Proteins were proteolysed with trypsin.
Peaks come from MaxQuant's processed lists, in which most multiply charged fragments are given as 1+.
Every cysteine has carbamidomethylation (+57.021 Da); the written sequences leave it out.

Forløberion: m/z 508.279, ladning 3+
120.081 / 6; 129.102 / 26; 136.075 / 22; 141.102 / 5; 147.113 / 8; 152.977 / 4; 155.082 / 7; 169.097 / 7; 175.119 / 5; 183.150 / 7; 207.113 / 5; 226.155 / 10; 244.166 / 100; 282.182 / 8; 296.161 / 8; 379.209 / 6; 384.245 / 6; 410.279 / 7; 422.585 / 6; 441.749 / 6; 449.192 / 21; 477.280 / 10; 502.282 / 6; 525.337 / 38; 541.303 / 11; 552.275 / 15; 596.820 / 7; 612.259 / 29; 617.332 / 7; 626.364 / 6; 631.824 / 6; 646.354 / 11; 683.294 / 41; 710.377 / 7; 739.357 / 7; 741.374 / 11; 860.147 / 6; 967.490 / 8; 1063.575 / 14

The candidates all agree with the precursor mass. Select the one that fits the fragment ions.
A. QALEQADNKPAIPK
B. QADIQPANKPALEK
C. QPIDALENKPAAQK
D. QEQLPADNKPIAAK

QALEQADNKPAIPK (A). A count of matched b and y ions gives 7 for A, 1 for B, 1 for C and 1 for D.

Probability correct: 99%
What each peak is: 147.113: y_1 | 244.166: y_2 | 525.337: y_5 | 384.245: y_7++ | 441.749: y_8++ | 477.280: y_9++ | 541.303: y_10++ | 129.102: y_1-H2O | 226.155: y_2-H2O | 410.279: y_4-H2O | 1063.575: y_10-H2O | 596.820: y_11-H2O++ | 296.161: b_3-NH3 | 552.275: b_5-H2O | 631.824: b_12-NH3++ | 502.282: precursor-H2O+++ | 141.102: internal-PA-CO | 169.097: internal-PA | 282.182: internal-PAI